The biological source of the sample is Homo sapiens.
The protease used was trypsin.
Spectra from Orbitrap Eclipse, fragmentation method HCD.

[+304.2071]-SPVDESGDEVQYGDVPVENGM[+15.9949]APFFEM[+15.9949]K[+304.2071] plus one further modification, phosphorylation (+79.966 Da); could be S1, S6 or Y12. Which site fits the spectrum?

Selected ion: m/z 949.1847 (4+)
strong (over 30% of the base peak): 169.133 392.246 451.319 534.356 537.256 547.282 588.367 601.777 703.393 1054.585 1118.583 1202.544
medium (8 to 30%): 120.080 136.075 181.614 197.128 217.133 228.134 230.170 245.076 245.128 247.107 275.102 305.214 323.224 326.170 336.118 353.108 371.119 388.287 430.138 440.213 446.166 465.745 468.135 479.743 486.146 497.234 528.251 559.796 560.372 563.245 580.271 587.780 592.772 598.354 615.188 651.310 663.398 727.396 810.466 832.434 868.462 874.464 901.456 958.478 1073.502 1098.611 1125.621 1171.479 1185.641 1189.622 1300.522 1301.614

For b1+ at 392.246, b3+ at 588.367 and b4+ at 703.393, S6 gives a match and placement on S1 gives none. Localization to S6 is in line with b8+ at 1171.479 and b9+ at 1300.522; localization to Y12 is not. It is on S6, making the peptide [+304.2071]-SPVDES[+79.9663]GDEVQYGDVPVENGM[+15.9949]APFFEM[+15.9949]K[+304.2071].

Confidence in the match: 99%
What each peak is: 120.080 [imm F], 136.075 [imm Y], 169.133 [int. PV-CO], 197.128 [int. PV], 217.133 [int. PF-CO], 228.134 [int. VQ], 245.076 [int. DE], 245.128 [int. PF], 305.214 [cleaved tag], 326.170 [int. PVE], 336.118 [int. YGD], 392.246 [b1+], 440.213 [int. PVEN], 451.319 [y1+], 497.234 [int. PVENG], 534.356 [y2-CH4SO+], 559.796 [y6++], 560.372 [a3+], 588.367 [b3+], 598.354 [y2+], 663.398 [y3-CH4SO+], 703.393 [b4+], 727.396 [y3+], 810.466 [y4-CH4SO+], 832.434 [b5+], 874.464 [y4+], 901.456 [b6-H3PO4+], 958.478 [b7-H3PO4+], 1054.585 [y6-CH4SO+], 1073.502 [b8-H3PO4+], 1118.583 [y6+], 1125.621 [y7-CH4SO+], 1171.479 [b8+], 1189.622 [y7+], 1202.544 [b9-H3PO4+], 1300.522 [b9+], 1301.614 [b10-H3PO4+]